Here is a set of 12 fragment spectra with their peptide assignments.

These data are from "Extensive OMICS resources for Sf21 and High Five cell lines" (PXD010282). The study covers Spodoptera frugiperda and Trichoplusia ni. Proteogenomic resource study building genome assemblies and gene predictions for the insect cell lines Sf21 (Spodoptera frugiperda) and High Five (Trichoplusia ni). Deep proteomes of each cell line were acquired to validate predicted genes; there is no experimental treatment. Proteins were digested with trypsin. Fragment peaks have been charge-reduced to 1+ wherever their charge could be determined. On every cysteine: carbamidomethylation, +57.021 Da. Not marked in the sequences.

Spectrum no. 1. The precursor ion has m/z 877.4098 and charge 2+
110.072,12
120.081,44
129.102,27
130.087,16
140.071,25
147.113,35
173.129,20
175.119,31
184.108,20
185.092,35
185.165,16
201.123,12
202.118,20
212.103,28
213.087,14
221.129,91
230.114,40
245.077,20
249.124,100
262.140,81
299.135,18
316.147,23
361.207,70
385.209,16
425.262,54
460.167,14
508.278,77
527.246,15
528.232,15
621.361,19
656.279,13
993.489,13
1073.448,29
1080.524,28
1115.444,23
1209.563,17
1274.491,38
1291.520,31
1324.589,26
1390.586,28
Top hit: QTSLDESDEQIFVDK (firm, 99%)
Annotated peaks: [(262.140, "y2"), (508.278, "y4"), (361.207, "y3"), (120.081, "F immonium"), (230.114, "b2"), (147.113, "y1"), (1080.524, "y9"), (212.103, "b2-18"), (129.102, "y1-18"), (1324.589, "y11"), (1115.444, "b10-18"), (173.129, "internal-SL-28"), (202.118, "a2"), (245.077, "internal-DE"), (621.361, "y5"), (299.135, "b3-18"), (1209.563, "y10"), (130.087, "y1-17"), (527.246, "b5-18"), (528.232, "b5-17"), (460.167, "internal-SDEQ"), (213.087, "b2-17"), (993.489, "y8"), (201.123, "internal-SL")]

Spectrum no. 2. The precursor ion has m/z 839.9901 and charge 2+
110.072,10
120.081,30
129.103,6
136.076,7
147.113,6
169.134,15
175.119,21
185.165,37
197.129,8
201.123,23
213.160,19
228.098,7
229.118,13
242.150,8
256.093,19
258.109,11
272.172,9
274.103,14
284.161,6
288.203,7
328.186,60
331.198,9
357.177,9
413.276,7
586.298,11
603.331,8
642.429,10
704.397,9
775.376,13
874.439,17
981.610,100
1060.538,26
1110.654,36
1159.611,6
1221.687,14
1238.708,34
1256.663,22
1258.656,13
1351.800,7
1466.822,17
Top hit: VIDIQEPLEQLILR (firm, 99%)
Annotated peaks: [(981.610, "y8"), (328.186, "b3"), (185.165, "a2"), (1110.654, "y9"), (1238.708, "y10"), (201.123, "internal-ID-28"), (175.119, "y1"), (213.160, "b2"), (1466.822, "y12"), (1221.687, "y10-17"), (229.118, "internal-ID"), (258.109, "internal-QE"), (642.429, "y5"), (357.177, "internal-DIQ"), (242.150, "internal-IQ"), (1351.800, "y11"), (288.203, "y2")]

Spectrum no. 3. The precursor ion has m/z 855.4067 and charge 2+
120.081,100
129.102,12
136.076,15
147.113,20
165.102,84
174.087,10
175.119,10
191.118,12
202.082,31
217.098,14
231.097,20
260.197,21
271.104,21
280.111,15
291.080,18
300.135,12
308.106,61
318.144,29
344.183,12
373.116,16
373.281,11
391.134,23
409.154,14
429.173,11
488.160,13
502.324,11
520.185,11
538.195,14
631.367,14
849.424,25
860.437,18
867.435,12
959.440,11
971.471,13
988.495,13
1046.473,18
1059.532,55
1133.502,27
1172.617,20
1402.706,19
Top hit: FCTEIAQNDEEILK (firm, 99%)
Annotated peaks: [(120.081, "F immonium"), (308.106, "b2"), (1059.532, "y9"), (260.197, "y2"), (1172.617, "y10"), (231.097, "internal-TE"), (147.113, "y1"), (1402.706, "y12"), (860.437, "y7"), (280.111, "a2"), (409.154, "b3"), (631.367, "y5"), (538.195, "b4"), (971.471, "y8-17"), (988.495, "y8"), (488.160, "internal-NDEE"), (129.102, "y1-18"), (344.183, "internal-TEI"), (520.185, "b4-18"), (502.324, "y4"), (373.281, "y3"), (429.173, "internal-AQND")]

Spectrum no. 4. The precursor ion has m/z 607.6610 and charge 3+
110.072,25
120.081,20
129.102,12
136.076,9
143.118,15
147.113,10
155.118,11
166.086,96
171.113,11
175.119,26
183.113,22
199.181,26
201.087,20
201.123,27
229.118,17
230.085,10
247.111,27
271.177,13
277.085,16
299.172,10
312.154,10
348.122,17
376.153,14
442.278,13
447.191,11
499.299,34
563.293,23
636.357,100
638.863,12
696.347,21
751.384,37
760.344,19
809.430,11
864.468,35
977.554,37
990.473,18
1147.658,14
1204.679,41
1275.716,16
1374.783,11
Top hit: VM[Oxidation]EAVAGGLLLDHGPGLR (firm, 99%)
Annotated peaks: [(636.357, "y6"), (1204.679, "y12"), (751.384, "y7"), (977.554, "y9"), (864.468, "y8"), (499.299, "y5"), (201.123, "internal-LD-28"), (247.111, "b2"), (175.119, "y1"), (110.072, "H immonium"), (183.113, "b2-64"), (201.087, "internal-EA"), (229.118, "internal-LD"), (348.122, "internal-M[Oxidation]EA"), (277.085, "internal-M[Oxidation]E"), (1275.716, "y13"), (143.118, "internal-AV-28"), (376.153, "b3"), (1147.658, "y11"), (271.177, "y2-17"), (442.278, "y4"), (447.191, "b4"), (171.113, "internal-AV"), (1374.783, "y14"), (299.172, "internal-AVAG"), (312.154, "b3-64")]

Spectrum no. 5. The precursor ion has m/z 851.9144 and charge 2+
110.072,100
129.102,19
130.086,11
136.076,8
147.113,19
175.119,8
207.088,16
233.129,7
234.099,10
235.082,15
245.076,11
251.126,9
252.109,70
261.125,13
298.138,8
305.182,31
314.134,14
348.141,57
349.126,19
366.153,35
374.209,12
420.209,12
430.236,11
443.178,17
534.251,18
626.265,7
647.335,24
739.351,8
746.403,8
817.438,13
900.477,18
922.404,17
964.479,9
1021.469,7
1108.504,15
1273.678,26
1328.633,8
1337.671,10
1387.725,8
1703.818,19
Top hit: HNNPYIM[Oxidation]AVLNDGTK (firm, 99%)
Annotated peaks: [(110.072, "H immonium"), (252.109, "b2"), (348.141, "b3-18"), (366.153, "b3"), (305.182, "y3"), (1273.678, "y12-64"), (647.335, "y6"), (147.113, "y1"), (349.126, "b3-17"), (129.102, "y1-18"), (534.251, "y5"), (900.477, "y9-64"), (235.082, "b2-17"), (261.125, "internal-PY"), (817.438, "y8"), (374.209, "internal-PYI"), (420.209, "y4"), (130.086, "y1-17"), (234.099, "b2-18"), (1337.671, "y12"), (964.479, "y9"), (739.351, "b6"), (746.403, "y7"), (1387.725, "y13-64"), (136.076, "Y immonium"), (233.129, "internal-PY-28"), (626.265, "b5")]

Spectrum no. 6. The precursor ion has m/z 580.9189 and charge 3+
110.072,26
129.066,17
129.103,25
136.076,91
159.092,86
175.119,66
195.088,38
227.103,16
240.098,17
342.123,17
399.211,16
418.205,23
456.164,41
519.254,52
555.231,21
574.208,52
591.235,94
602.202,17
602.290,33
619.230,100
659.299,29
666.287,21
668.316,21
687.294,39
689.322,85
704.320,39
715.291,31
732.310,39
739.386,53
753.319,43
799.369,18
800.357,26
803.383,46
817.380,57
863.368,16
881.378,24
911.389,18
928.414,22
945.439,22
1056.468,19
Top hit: GHM[Oxidation]NYLQQSM[Oxidation]TNER (firm, 99%)
Annotated peaks: [(619.230, "b5"), (591.235, "a5"), (136.076, "Y immonium"), (689.322, "y6-64"), (175.119, "y1"), (817.380, "y7-64"), (519.254, "y4"), (753.319, "y6"), (456.164, "b4"), (732.310, "b6"), (704.320, "a6"), (195.088, "b2"), (602.290, "y5-64"), (715.291, "b6-17"), (110.072, "H immonium"), (881.378, "y7"), (418.205, "y3"), (945.439, "y8-64"), (555.231, "b5-64"), (666.287, "y5"), (668.316, "b6-64"), (342.123, "b3"), (602.202, "b5-17"), (863.368, "y7-18")]

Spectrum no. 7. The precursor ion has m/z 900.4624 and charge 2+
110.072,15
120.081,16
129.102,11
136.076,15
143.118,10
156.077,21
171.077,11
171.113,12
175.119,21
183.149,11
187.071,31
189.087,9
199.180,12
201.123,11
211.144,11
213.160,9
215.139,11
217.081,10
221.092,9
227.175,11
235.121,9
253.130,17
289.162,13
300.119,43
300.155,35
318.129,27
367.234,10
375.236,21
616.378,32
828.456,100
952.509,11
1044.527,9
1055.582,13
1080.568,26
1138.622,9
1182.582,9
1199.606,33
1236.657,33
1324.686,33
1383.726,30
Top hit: TSEVFGVQTYVVDSLR (firm, 99%)
Annotated peaks: [(300.119, "b3-18"), (1236.657, "y11"), (1383.726, "y12"), (318.129, "b3"), (1080.568, "y9"), (375.236, "y3"), (175.119, "y1"), (120.081, "F immonium"), (136.076, "Y immonium"), (952.509, "y8"), (171.077, "b2-18"), (189.087, "b2")]

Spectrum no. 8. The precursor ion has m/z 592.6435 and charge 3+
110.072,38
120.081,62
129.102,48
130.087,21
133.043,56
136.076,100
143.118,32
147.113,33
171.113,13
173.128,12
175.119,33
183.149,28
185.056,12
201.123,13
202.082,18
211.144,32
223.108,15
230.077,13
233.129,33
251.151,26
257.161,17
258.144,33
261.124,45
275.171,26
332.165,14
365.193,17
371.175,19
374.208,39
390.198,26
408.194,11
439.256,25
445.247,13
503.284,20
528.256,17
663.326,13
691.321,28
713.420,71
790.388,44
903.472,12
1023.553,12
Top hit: LHNYYVLCPLIDQK (firm, 99%)
Annotated peaks: [(136.076, "Y immonium"), (713.420, "y6"), (133.043, "C(cam) immonium"), (129.102, "y1-18"), (790.388, "b6"), (110.072, "H immonium"), (258.144, "y2-17"), (147.113, "y1"), (211.144, "internal-PL"), (691.321, "b5"), (183.149, "internal-PL-28"), (251.151, "b2"), (275.171, "y2"), (390.198, "y3"), (439.256, "internal-PLID"), (130.087, "y1-17"), (503.284, "y4"), (371.175, "internal-LCP"), (365.193, "b3"), (257.161, "y2-18"), (528.256, "b4"), (663.326, "a5"), (903.472, "b7")]

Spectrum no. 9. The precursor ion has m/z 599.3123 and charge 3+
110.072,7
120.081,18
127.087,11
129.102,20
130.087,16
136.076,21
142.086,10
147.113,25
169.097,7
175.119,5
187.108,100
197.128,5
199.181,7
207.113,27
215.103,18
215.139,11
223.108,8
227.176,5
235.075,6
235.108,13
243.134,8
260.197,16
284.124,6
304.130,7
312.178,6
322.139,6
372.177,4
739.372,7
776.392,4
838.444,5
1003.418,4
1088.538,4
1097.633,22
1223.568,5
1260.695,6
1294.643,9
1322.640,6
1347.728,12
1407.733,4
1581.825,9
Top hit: DVSFSYPSRPEATVLK (good, 90%)
Annotated peaks: [(187.108, "a2"), (207.113, "internal-SF-28"), (147.113, "y1"), (1097.633, "y10"), (136.076, "Y immonium"), (129.102, "y1-18"), (215.103, "b2"), (120.081, "F immonium"), (130.087, "y1-17"), (260.197, "y2"), (235.108, "internal-SF"), (1347.728, "y12"), (1581.825, "y14"), (304.130, "internal-SFS-18"), (322.139, "internal-SFS"), (284.124, "b3-18"), (1260.695, "y11")]

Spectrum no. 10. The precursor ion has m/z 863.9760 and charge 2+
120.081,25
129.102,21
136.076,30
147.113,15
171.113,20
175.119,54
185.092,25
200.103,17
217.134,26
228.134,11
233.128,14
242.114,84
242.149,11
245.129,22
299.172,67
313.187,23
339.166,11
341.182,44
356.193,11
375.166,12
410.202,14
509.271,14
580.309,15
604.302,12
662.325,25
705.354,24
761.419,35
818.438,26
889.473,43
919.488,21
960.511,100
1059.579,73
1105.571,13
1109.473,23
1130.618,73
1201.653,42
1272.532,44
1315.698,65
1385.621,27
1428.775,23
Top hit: VAQLNAAVAALTAATADR (firm, 99%)
Annotated peaks: [(960.511, "y10"), (1130.618, "y12"), (1059.579, "y11"), (299.172, "b3"), (1315.698, "y14"), (175.119, "y1"), (889.473, "y9"), (1201.653, "y13"), (818.438, "y8"), (705.354, "y7"), (313.187, "internal-AQL"), (1428.775, "y15"), (171.113, "b2"), (200.103, "internal-AQ"), (580.309, "b6-17"), (509.271, "b5-17"), (604.302, "y6"), (242.149, "internal-QL"), (228.134, "internal-LN"), (356.193, "internal-QLN")]

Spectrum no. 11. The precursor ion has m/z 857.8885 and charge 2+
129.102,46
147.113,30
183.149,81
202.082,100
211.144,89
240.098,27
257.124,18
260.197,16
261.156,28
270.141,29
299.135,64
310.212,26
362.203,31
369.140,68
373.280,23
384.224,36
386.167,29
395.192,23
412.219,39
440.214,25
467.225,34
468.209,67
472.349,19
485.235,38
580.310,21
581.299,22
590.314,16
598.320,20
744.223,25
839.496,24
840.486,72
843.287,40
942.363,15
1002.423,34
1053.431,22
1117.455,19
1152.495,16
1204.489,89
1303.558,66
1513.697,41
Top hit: SNPLVSDCHDEVTNK (firm, 99%)
Annotated peaks: [(202.082, "b2"), (211.144, "internal-PL"), (1204.489, "y10"), (183.149, "internal-PL-28"), (1303.558, "y11"), (299.135, "b3"), (129.102, "y1-18"), (1513.697, "y13"), (412.219, "b4"), (384.224, "a4"), (1002.423, "y8"), (362.203, "y3"), (147.113, "y1"), (261.156, "y2"), (310.212, "internal-PLV"), (395.192, "b4-17"), (580.310, "b6-18"), (598.320, "b6"), (1117.455, "y9"), (590.314, "y5")]

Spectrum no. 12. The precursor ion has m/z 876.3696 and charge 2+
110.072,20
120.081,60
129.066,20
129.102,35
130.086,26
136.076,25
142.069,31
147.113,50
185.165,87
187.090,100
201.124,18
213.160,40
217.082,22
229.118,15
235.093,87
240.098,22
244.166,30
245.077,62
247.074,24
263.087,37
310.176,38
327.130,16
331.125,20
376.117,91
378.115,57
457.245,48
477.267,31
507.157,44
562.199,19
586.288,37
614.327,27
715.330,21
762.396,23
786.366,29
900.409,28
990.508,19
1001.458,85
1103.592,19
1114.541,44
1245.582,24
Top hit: MMDEMITNAEEFYK (firm, 99%)
Annotated peaks: [(376.117, "internal-MDE"), (235.093, "a2"), (1001.458, "y8"), (245.077, "b2-18"), (120.081, "F immonium"), (378.115, "b3"), (147.113, "y1"), (457.245, "y3"), (1114.541, "y9"), (507.157, "b4"), (310.176, "y2"), (586.288, "y4"), (263.087, "b2"), (129.102, "y1-18"), (786.366, "y6"), (900.409, "y7"), (130.086, "y1-17"), (136.076, "Y immonium"), (1245.582, "y10"), (247.074, "internal-MD"), (715.330, "y5")]